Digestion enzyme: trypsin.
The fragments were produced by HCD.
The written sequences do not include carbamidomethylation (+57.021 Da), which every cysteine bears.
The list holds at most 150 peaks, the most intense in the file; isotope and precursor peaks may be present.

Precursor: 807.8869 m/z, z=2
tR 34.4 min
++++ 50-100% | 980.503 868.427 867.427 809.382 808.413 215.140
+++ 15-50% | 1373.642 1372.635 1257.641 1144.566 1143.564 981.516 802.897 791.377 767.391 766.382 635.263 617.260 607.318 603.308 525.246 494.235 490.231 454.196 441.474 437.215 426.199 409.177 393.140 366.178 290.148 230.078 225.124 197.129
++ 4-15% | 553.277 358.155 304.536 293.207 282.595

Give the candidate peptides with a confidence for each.
EIDNYLTYIAERD
Assignment confidence: 99%

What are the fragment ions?
867.427 (y7), 980.503 (y8), 215.140 (a2), 868.427 (y7 iso1), 490.231 (y4), 230.078 (int DN), 1372.635 (y11), 766.382 (y6), 1143.564 (y9), 1373.642 (y11 iso1), 635.263 (b5), 603.308 (y5), 290.148 (y2), 454.196 (b4-H2O), 393.140 (int DNY), 1144.566 (y9 iso1), 767.391 (y6 iso1), 617.260 (b5-H2O), 225.124 (b2-H2O), 358.155 (b3)

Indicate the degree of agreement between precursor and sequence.
With a calculated m/z of 807.8859, the error comes to +1.2 ppm.

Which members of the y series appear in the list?
y2, y4, y5, y6, y7, y8, y9 and y11.

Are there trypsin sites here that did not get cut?
1, on the C-terminal side of R12.